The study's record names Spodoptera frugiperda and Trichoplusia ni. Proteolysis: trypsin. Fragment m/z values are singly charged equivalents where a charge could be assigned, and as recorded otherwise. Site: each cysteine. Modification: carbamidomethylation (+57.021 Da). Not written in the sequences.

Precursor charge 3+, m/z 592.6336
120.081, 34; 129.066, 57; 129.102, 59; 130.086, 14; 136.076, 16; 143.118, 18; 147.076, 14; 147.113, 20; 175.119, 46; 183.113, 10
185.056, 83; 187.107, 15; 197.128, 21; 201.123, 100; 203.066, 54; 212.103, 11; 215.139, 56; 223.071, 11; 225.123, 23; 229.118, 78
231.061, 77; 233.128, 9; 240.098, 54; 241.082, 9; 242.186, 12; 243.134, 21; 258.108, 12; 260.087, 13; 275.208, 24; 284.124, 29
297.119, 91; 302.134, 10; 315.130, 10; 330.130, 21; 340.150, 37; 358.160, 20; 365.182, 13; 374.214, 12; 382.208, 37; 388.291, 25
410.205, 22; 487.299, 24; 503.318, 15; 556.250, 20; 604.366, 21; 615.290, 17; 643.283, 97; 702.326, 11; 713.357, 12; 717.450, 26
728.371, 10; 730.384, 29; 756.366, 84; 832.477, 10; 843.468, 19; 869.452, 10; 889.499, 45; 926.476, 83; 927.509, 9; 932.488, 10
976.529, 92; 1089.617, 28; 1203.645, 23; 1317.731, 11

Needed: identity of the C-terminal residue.
Lysine [K].

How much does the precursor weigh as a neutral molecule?
A neutral mass of 1774.879 Da follows from (m/z − 1.00728) × 3.

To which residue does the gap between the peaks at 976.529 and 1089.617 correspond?
A difference of 113.088 is observed; it matches leucine or isoleucine (L/I), residue mass 113.084.

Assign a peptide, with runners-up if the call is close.
DDVELDLSGDLTDLKK 0.99

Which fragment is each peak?
y(1) 147.113; y(2) 275.208; y(3) 388.291; y(4) 503.318; y(5) 604.366; y(6) 717.450; y(7) 832.477; y(8) 889.499; y(9) 976.529; y(10) 1089.617; y(12) 1317.731; b(2) 231.061; b(3) 330.130; y(1)-H2O 129.102; y(1)-NH3 130.086; a(2) 203.066; a(3) 302.134; int(SGD) 260.087; int(ELD-H2O) 340.150; int(ELD) 358.160

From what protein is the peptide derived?
Rho GDP-dissociation inhibitor 3 (LOC118264084, A0A9R0EGF1, Spodoptera frugiperda), residues 83 to 98.